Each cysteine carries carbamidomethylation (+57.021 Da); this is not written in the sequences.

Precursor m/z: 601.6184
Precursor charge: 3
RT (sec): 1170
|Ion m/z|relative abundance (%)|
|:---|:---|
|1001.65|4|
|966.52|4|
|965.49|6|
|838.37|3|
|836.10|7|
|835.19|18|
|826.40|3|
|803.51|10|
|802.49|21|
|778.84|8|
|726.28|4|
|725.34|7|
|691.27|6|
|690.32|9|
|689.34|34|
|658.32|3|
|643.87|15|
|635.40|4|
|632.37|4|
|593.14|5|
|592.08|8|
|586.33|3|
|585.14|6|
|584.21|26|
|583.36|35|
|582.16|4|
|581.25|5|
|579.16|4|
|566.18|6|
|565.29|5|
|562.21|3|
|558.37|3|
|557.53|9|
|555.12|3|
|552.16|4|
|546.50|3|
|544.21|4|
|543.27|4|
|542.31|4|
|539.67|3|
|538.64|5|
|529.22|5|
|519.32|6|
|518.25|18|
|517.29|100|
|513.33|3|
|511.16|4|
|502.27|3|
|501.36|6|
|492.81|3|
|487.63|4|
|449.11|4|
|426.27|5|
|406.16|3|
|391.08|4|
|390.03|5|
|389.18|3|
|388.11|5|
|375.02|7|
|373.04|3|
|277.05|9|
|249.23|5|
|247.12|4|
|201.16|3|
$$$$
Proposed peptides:
* NSKHEELM[+31.9898]LGDPCLK | toss-up
Ion assignments: b8++ at 501.36, y4 at 517.29, y4 13C at 518.25, b9++ or y14-H2O+++ at 557.53, y5 at 632.37, b11++ at 643.87, y6 at 689.34, y6 13C at 690.32, b6 at 725.34, b6 13C at 726.28, y7 at 802.49, y7 13C at 803.51, b7 at 838.37, y8 at 965.49, y8 13C at 966.52

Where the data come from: The sample was sourced from Homo sapiens. Sample details: strain: HEK293T; material: cells; extract: anti-Flag affinity purification eluate, in-gel tryptic digest. Proteolysis was carried out with trypsin. Which instrument and fragmentation? Orbitrap Fusion Lumos and CID. Fragments were measured at unit resolution, so match them within 0.5 m/z.